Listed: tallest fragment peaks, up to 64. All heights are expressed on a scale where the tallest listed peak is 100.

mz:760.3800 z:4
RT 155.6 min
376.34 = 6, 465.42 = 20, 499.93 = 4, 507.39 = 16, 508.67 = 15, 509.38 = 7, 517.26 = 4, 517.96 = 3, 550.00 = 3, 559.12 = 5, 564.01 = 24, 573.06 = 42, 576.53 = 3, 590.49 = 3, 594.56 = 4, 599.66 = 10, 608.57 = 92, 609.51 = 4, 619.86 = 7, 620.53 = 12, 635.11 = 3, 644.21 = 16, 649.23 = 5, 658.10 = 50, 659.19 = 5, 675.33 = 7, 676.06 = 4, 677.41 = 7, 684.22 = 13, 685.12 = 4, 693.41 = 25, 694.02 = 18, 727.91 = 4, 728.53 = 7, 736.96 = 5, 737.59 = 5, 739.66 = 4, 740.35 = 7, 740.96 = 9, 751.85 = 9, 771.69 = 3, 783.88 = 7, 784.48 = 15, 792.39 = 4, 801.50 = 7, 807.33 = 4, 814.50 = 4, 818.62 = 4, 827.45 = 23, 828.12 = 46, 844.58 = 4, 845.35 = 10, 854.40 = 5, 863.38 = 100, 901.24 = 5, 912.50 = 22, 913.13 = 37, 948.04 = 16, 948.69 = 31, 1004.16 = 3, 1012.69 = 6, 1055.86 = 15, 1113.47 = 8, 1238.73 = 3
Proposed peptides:
  [+229.1629]-QTMSHDSQAVASSLQSC[+57.0215]FSHLMK[+229.1629] - secure
Mods: a TMT 6/10/11-plex tag on the N-terminus, carbamidomethylation on C17 and a TMT 6/10/11-plex tag on K23
Elemental formula: C122[13C]8H210N34[15N]2O41S3
Calculated monoisotopic mass: 3037.4825 Da
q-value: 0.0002
Species: Homo sapiens
Residues whose order the peaks leave open: Q1-M3, S13-Q15, S16-F18, S19-H20
Fragment matches:
- 376.34: y1
- 465.42: b6²⁺
- 507.39: y2
- 508.67: b7²⁺
- 573.06: b8²⁺
- 590.49: b3
- 608.57: b9²⁺
- 620.53: y3
- 658.10: b10²⁺
- 677.41: b4
- 684.22: y9²⁺ or b11-H2O²⁺
- 693.41: b11²⁺
- 783.88: y11²⁺
- 814.50: b5
- 827.45: y12²⁺ or y5-NH3
- 844.58: y5
- 863.38: y13²⁺
- 912.50: y14²⁺ or b6-NH3
- 948.04: y15²⁺
- 1055.86: y17²⁺
- 1113.47: y18²⁺
- 1238.73: y8

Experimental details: Sample species: Homo sapiens. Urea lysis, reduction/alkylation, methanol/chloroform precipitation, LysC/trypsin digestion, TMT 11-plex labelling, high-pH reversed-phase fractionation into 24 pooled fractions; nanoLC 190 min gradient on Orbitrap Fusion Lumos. Sample conditions: run type: fraction series; strain: Jurkat; material: cells; health: T-cell acute lymphoblastic leukemia cell line; time: 4 hours; tmt channels: vehicle (DMSO) x3, ALV1 1 µM, ALV2 1 µM; fraction: 18. Proteins were proteolysed with trypsin. Setup: Orbitrap Fusion Lumos, CID. The fragment scans are low resolution (about ±0.5 m/z).